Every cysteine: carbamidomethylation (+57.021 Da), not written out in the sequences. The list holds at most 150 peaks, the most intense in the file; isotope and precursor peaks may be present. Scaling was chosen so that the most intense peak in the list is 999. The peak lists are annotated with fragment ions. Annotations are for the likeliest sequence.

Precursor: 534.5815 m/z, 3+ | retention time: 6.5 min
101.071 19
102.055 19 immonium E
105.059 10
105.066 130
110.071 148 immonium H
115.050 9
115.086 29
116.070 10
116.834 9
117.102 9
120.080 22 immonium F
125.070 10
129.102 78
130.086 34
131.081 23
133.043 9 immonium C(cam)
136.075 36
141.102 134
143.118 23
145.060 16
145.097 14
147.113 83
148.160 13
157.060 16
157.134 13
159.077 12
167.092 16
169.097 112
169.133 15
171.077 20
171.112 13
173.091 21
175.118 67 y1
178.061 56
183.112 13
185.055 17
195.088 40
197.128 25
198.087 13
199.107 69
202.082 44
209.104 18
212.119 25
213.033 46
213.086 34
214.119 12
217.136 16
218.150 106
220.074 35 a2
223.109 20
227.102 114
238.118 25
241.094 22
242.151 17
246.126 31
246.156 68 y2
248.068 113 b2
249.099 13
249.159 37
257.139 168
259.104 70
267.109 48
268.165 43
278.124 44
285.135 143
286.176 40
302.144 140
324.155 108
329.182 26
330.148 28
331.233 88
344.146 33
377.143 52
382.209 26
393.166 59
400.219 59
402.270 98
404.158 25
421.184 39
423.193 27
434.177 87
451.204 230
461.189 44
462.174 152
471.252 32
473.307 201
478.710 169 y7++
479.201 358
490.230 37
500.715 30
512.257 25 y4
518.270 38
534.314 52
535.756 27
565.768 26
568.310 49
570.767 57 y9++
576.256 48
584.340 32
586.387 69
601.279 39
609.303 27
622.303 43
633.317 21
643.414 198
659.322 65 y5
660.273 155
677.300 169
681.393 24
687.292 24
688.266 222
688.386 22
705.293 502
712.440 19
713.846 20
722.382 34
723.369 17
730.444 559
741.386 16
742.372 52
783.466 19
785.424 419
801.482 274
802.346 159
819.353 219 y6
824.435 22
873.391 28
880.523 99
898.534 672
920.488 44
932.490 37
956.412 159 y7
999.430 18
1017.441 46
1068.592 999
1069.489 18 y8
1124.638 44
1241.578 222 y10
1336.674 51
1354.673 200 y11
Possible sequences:
- SCLTAIHCFHEAR: 99%
Modifications: only the fixed ones
Chemical formula: C67H104N22O20S2
Calculated mass: 1600.7239 Da
Error: -0.7 ppm
Intensity explained: 14%
Observed mass: 1600.723 Da

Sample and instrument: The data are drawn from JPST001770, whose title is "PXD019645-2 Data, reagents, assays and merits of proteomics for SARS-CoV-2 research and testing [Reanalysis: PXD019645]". Cell line proteomes, deep-scale with peptide fractionation; LC-MS/MS on an Orbitrap Fusion Lumos; reanalysed with MaxQuant. Digest: trypsin. MS instrument: Orbitrap Fusion Lumos.